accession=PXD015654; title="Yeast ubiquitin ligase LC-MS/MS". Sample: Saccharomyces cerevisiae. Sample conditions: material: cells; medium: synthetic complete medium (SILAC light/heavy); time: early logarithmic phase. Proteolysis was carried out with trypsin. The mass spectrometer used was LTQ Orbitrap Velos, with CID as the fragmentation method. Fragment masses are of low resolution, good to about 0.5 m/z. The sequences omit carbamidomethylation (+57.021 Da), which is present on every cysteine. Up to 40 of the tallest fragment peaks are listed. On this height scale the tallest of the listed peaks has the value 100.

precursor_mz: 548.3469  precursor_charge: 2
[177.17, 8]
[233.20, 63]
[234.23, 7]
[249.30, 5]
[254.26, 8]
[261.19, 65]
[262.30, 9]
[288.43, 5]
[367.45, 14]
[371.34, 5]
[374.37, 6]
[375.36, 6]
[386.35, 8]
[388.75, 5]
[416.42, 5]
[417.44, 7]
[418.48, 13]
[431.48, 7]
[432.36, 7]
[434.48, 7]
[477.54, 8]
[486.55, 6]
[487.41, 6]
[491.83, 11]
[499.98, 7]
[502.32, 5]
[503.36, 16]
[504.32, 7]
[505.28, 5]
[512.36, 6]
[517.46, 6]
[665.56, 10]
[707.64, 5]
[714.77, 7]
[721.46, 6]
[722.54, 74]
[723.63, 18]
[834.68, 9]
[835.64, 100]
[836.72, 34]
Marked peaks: 254.26 (y2 +TK(+6)), 367.45 (y3 +I), 665.56 (y6 +QGL), 722.54 (y7 +G), 835.64 (y8 +L), 418.48 (y8 2+), 491.83 (y9 2+ +F), 261.19 (b2 +LF), 374.37 (b3 +L), 431.48 (b4 +G), 233.20 (a2), 723.63 (y7 13C), 836.72 (y8 13C)
ID: LFLGQGLITK(+6), probability 0.99
PTMs: a heavy SILAC label on K10 | Theoretical neutral mass: 1094.6795 Da | Error: -0.2 ppm | Protein: Reticulon-like protein 1 (RTN1, Q04947) | Protein positions: 75-84 | Protein's organism: Saccharomyces cerevisiae | Neutral mass: 1094.679 Da